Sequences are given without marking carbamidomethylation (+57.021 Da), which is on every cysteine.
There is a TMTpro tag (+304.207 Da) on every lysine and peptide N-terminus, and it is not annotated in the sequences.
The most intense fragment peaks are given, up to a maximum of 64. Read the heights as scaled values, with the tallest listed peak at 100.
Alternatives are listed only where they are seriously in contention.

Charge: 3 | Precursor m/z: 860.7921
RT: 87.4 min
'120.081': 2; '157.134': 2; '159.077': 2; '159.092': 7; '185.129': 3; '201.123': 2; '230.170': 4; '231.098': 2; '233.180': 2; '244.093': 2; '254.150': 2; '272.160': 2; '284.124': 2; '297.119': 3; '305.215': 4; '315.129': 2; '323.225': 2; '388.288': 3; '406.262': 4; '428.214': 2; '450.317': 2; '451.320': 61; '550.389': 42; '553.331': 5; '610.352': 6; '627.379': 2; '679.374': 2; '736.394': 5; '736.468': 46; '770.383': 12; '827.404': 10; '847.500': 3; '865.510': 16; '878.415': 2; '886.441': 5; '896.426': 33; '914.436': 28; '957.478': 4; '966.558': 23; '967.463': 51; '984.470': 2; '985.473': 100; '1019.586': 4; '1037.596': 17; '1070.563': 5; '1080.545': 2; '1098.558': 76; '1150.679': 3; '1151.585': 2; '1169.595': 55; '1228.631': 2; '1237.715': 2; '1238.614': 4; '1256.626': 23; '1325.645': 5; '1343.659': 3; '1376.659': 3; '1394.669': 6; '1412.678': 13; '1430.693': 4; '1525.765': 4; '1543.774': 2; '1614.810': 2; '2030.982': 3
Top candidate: TFGCGSAIASSSLATEWVK (99%)
Modifications: only the fixed ones; Calculated mass: 2579.3551 Da; Bonds covered: 18 of 18; From protein: Iron-sulfur cluster assembly enzyme ISCU (Iscu, F6T7V8); Position in protein: 92-110
Fragment matches: 120.081 [F immonium]; 157.134 [internal AI-CO]; 159.077 [internal SA]; 159.092 [W immonium]; 185.129 [internal AI]; 201.123 [internal SL]; 231.098 [internal TE]; 254.150 [internal SAI-H2O]; 272.160 [internal SAI]; 305.215 [cleaved tag]; 406.262 [b1]; 451.320 [y1]; 550.389 [y2]; 553.331 [b2]; 610.352 [b3]; 736.468 [y3]; 770.383 [b4]; 827.404 [b5]; 847.500 [y4-H2O]; 865.510 [y4]; 886.441 [a6]; 896.426 [b6-H2O]; 914.436 [b6]; 957.478 [a7]; 966.558 [y5]; 967.463 [b7-H2O]; 985.473 [b7]; 1019.586 [y6-H2O]; 1037.596 [y6]; 1070.563 [a8]; 1080.545 [b8-H2O]; 1098.558 [b8]; 1150.679 [y7]; 1151.585 [b9-H2O]; 1169.595 [b9]; 1228.631 [a10]; 1237.715 [y8]; 1238.614 [b10-H2O]; 1256.626 [b10]; 1325.645 [b11-H2O]; 1343.659 [b11]; 1412.678 [b12-H2O]; 1430.693 [b12]; 1525.765 [b13-H2O]; 1543.774 [b13]; 1614.810 [b14]; 2030.982 [b17]

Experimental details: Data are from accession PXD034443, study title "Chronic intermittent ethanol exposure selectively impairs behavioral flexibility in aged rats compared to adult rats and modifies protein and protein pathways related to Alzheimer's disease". The sample under study is from Rattus norvegicus. Sample conditions: material: hippocampus; time: young adult (8 weeks old at start); tmt mix: ethanol gavage and water gavage rats; fraction: 10. The protease used was trypsin. For these measurements the instrument was Q Exactive HF.